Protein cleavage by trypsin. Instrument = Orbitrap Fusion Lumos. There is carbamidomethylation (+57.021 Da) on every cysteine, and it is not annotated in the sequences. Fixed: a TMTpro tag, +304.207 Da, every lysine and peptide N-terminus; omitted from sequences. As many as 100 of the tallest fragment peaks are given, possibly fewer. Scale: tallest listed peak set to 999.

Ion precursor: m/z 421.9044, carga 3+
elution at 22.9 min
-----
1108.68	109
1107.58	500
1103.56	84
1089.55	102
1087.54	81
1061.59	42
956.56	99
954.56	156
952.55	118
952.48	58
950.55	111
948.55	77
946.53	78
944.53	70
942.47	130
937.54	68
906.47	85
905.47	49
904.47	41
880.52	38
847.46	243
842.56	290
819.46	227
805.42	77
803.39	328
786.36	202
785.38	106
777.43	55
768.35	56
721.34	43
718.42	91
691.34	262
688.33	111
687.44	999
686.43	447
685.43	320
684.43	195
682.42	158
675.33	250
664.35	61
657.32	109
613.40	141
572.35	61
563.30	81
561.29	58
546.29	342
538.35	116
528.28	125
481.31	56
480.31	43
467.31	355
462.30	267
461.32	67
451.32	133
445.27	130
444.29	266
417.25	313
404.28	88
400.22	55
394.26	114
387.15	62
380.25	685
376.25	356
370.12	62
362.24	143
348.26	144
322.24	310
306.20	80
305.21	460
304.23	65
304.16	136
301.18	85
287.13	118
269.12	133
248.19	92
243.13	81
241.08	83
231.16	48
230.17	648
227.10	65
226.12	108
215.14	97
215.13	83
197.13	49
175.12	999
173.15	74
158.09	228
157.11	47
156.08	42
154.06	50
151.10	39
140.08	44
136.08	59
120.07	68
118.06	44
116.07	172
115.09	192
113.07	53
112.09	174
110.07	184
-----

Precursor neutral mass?
It is 1262.691 Da, since (m/z − 1.00728) × 3 gives that value.

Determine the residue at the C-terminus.
R (arginine).

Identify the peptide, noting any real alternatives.
RQEELER [very strong, 99%]

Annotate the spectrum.
112.09: immonium R-NH3
157.11: y1-H2O
158.09: y1-NH3
175.12: y1
231.16: b1^2+
287.13: y2-NH3
304.16: y2
305.21: intact tag
387.15: int(QEE)
400.22: y3-NH3
417.25: y3
461.32: b1
528.28: y4-H2O
546.29: y4
572.35: b2-NH3
657.32: y5-H2O
675.33: y5
718.42: b3
785.38: y6-H2O
786.36: y6-NH3
803.39: y6
819.46: a4
847.46: b4

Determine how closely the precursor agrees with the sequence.
From the calculated m/z, 421.9041, an error of +0.8 ppm follows.

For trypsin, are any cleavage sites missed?
Yes: after R1 (1 in all).